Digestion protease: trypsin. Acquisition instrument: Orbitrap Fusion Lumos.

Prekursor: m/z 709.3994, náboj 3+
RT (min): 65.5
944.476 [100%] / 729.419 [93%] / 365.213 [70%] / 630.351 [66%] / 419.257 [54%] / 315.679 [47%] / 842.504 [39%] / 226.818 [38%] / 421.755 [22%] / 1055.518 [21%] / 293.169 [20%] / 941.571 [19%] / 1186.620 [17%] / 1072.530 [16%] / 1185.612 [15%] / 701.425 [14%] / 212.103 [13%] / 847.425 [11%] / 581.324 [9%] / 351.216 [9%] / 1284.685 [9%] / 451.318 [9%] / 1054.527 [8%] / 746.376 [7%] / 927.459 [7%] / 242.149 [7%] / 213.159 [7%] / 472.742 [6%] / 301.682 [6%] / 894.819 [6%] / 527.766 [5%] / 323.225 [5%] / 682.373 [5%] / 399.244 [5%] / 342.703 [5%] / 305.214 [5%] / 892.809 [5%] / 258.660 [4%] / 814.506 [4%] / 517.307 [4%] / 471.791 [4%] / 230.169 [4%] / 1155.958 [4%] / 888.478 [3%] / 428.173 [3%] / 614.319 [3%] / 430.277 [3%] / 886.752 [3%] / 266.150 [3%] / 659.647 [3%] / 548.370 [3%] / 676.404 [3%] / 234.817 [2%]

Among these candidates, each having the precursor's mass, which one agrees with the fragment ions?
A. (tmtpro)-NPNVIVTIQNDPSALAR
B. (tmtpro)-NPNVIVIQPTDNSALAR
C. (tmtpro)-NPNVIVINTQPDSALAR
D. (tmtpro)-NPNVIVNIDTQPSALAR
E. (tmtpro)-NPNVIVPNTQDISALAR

Option B: (tmtpro)-NPNVIVIQPTDNSALAR. The matched b and y ions number 9 for A, 14 for B, 10 for C, 9 for D and 9 for E.

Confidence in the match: 99%
Marked peaks: int PN at 212.103, int VI at 213.159, int IQ at 242.149, tag ion at 305.214, b1 at 419.257, int PTDN at 428.173, y4 at 430.277, y9²⁺ at 472.742, y5 at 517.307, y10-H2O²⁺ at 527.766, y6-NH3 at 614.319, b3 at 630.351, a4 at 701.425, b4 at 729.419, y7 at 746.376, a5 at 814.506, b5 at 842.504, y8 at 847.425, y9-NH3 at 927.459, b6 at 941.571, y9 at 944.476, y10-H2O at 1054.527, y10-NH3 at 1055.518, y10 at 1072.530, y11 at 1185.612, y11+i at 1186.620, y12 at 1284.685